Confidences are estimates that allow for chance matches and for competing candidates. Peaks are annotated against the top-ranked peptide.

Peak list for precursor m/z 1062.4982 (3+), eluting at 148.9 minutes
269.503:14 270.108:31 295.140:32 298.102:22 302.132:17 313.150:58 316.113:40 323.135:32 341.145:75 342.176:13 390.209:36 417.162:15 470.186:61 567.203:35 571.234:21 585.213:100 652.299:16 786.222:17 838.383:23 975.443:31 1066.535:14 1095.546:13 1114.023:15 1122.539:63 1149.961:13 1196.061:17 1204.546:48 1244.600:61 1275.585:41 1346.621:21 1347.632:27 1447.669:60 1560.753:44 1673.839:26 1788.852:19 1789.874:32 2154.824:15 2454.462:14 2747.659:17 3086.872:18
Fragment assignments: 270.108 [b3], 298.102 [int(AED-H2O)], 302.132 [int(TAE)], 313.150 [a4], 316.113 [int(AED)], 323.135 [b4-H2O], 341.145 [b4], 390.209 [y3], 417.162 [int(TAED)], 470.186 [b5], 567.203 [b6-H2O], 571.234 [int(PDGSVD)], 585.213 [b6], 652.299 [y5], 838.383 [y6], 975.443 [y7], 1114.023 [y21-NH3++], 1122.539 [y21++], 1196.061 [y22++], 1204.546 [y10], 1244.600 [y23++], 1275.585 [y11], 1346.621 [y12], 1347.632 [y12 isotope], 1447.669 [y13], 1560.753 [y14], 1673.839 [y15], 1788.852 [y16]
Sequence: [-17.0265]-QGTAEDLPFPDGSVDLLTAASAAHWFDQSR [secure, 99%]
Molecular formula: C141H205N37O48 | Intensity explained: 83% | From protein: Zgc:162396 (zgc:162396, A0A671VYS5) | Taxon: Sparus aurata | Precursor neutral mass: 3184.473 Da

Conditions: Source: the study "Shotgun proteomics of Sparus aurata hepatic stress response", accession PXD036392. The sample comes from Sparus aurata. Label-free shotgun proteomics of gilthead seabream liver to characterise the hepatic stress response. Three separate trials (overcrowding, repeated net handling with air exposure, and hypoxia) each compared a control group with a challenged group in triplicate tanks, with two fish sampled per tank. Sample details: material: liver; trial: overcrowding; time: 54 days. Protein cleavage by trypsin. Data acquired on Q Exactive.